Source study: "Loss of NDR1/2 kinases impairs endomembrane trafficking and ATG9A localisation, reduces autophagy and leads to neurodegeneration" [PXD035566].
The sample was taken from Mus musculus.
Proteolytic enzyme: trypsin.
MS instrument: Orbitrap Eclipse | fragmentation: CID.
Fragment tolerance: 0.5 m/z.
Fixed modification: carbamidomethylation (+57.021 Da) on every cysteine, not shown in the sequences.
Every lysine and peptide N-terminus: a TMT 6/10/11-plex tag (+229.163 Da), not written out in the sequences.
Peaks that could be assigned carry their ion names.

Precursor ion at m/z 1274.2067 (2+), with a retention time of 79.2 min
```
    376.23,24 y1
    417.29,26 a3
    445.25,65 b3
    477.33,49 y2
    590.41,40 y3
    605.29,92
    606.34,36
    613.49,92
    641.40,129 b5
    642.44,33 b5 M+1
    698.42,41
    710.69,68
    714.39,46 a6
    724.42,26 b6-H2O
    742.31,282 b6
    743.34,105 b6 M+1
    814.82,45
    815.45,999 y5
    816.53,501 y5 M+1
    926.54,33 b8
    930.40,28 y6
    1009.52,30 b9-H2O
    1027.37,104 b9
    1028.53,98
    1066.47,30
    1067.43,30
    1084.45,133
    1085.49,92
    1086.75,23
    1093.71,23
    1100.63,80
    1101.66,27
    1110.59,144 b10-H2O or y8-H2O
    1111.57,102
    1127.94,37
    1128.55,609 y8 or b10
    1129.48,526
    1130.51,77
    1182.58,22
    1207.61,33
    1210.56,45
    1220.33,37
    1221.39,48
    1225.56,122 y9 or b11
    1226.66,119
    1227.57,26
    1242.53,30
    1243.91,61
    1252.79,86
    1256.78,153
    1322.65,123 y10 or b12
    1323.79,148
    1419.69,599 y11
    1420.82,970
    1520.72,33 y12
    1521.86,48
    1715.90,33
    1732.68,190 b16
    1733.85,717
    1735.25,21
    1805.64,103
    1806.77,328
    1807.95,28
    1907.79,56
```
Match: GASPVTPSTTPPPPTDPQLTK
Estimated confidence: 0.99
Modifications: only the fixed ones | Formula: C108[13C]8H189N25[15N]2O36 | Theoretical neutral mass: 2546.3998 Da | Matched intensity: 48% | Cleavages seen: 11 of 20 | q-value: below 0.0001